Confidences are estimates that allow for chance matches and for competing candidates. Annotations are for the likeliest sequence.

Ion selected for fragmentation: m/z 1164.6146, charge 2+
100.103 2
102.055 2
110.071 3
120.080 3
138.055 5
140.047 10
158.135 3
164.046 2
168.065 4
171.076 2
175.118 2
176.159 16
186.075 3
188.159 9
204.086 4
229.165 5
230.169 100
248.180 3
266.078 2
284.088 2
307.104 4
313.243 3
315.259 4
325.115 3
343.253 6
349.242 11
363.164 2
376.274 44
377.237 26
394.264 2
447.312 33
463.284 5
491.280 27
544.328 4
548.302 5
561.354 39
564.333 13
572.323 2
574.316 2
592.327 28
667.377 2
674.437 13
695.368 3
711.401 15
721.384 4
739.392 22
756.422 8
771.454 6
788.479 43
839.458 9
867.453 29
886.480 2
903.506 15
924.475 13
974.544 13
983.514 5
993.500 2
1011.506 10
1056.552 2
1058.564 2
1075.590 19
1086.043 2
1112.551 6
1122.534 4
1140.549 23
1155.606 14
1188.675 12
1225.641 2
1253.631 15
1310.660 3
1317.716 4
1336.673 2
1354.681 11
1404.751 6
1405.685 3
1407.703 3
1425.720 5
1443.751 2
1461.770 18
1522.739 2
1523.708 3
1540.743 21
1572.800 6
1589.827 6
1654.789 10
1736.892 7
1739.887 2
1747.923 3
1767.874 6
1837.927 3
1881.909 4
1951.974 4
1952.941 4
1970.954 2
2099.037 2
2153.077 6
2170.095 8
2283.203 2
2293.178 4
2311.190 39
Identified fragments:
102.055 immonium E
120.080 immonium F
230.169 intact tag
349.242 a1
363.164 int NTF
376.274 y1
377.237 b1
447.312 y2
463.284 a2
491.280 b2
544.328 y3-NH3
561.354 y3
564.333 a3
574.316 b3-H2O
592.327 b3
674.437 y4
711.401 a4
721.384 b4-H2O
739.392 b4
771.454 y5-NH3
788.479 y5
839.458 a5
867.453 b5
886.480 y6-NH3
903.506 y6
924.475 b6
974.544 y7
983.514 a7
993.500 b7-H2O
1011.506 b7
1058.564 y8-NH3
1075.590 y8
1112.551 a8
1122.534 b8-H2O
1140.549 b8
1155.606 parent-H2O^2+
1188.675 y9
1225.641 a9
1253.631 b9
1317.716 y10
1336.673 b10-H2O
1354.681 b10
1404.751 y11
1407.703 b11-H2O
1425.720 b11
1443.751 y12-H2O
1461.770 y12
1522.739 b12-H2O
1523.708 b12-NH3
1540.743 b12
1572.800 y13-NH3
1589.827 y13
1654.789 b13
1736.892 y14
1767.874 b14
1837.927 y15
1881.909 b15
1951.974 y16
1952.941 b16
Candidates:
1) (tmt)-FNTFQGSELTADNINAK(tmt) | 99%
Molecular formula: C97[13C]8H164N24[15N]2O33
Mass error: -0.7 ppm
Share of listed intensity explained: 79%
Cleavages seen: 16 of 16
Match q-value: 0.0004
Protein: VWFA domain-containing protein (NEMVEDRAFT_v1g197242, A7RHL3)
Residues the ladder does not order: none

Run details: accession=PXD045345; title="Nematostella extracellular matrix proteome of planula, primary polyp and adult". The sample originates from Nematostella vectensis. Experimental condition: material: decellularized mesoglea (extracellular matrix). enzyme=trypsin. Which instrument? Q Exactive.